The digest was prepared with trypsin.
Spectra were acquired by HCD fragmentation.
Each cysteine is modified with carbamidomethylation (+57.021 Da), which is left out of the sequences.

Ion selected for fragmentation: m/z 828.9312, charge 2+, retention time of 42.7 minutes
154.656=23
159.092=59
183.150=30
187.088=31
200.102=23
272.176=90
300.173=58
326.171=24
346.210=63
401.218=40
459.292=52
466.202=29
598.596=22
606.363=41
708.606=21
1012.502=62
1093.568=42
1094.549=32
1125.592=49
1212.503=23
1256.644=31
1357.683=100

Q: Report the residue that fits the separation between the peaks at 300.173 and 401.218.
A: The gap is 101.045, which matches threonine (T), residue mass 101.048.

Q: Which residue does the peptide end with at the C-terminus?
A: Lysine (K).

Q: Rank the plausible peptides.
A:
* IWTMLENYFLAQK - 0.99

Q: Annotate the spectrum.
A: 1357.683 is y11, 272.176 is a2, 346.210 is y3, 1012.502 is y8, 159.092 is imm. W, 300.173 is b2, 459.292 is y4, 1125.592 is y9, 606.363 is y5, 401.218 is b3, 1256.644 is y10, 200.102 is internal AQ

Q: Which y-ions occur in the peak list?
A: y3, y4, y5, y8, y9, y10 and y11.